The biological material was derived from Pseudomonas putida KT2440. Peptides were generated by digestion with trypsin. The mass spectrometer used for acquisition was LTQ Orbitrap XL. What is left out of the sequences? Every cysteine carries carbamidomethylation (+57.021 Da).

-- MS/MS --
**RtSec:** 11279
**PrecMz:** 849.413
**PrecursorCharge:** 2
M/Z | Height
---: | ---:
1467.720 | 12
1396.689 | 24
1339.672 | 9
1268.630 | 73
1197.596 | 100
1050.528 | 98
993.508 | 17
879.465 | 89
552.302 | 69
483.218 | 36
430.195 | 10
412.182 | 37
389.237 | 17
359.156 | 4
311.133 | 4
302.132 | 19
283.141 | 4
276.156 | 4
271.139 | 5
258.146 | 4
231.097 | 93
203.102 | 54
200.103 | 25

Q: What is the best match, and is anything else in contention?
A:
1) TEAGAAFGNPMVYLEK, probability 0.99

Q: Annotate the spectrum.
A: 200.103 [int(AGA)]; 203.102 [a2]; 231.097 [b2]; 258.146 [y2-H2O]; 271.139 [int(AGAA)]; 276.156 [y2]; 302.132 [b3]; 359.156 [b4]; 389.237 [y3]; 412.182 [b5-H2O]; 430.195 [b5]; 483.218 [b6-H2O]; 552.302 [y4]; 879.465 [y7]; 993.508 [y8]; 1050.528 [y9]; 1197.596 [y10]; 1268.630 [y11]; 1339.672 [y12]; 1396.689 [y13]; 1467.720 [y14]

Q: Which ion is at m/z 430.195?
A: The peak at m/z 430.195 is the ion b5, which here means the first 5 residues (TEAGA), charge 1+.

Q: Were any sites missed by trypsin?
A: None present.

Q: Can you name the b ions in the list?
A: b2, b3, b4 and b5.

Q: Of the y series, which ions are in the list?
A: y2, y3, y4, y7, y8, y9, y10, y11, y12, y13 and y14.